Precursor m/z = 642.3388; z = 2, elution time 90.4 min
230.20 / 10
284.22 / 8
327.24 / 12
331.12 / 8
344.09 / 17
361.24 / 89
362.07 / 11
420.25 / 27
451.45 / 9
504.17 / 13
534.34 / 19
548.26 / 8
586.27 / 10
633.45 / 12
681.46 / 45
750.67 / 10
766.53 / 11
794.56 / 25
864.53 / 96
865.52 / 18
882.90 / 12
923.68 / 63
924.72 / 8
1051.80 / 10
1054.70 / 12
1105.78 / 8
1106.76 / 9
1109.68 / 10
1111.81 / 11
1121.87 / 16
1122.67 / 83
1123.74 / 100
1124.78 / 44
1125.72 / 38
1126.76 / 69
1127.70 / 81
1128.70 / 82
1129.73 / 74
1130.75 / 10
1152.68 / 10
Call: (+304.21)-DNFLEWR
Chance of being right: 0.99
Alternatives: none close
Mods: a TMTpro tag on the N-terminus
Precursor error: -0.0 ppm
Intensity explained: 37%
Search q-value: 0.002
Protein's organism: Homo sapiens
What each peak is:
864.53 → y6
361.24 → y2
923.68 → b5
681.46 → b3
420.25 → b1
794.56 → b4
534.34 → b2
865.52 → y6 isotope
633.45 → p-H2O(2+)
362.07 → y2 isotope
766.53 → a4
1109.68 → b6
750.67 → y5
924.72 → b5 isotope

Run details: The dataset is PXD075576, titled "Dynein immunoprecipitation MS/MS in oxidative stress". The sample under study is from Homo sapiens. enzyme=trypsin. Fragmentation: HCD; instrument: Orbitrap Eclipse. Fragment masses are of low resolution, good to about 0.5 m/z.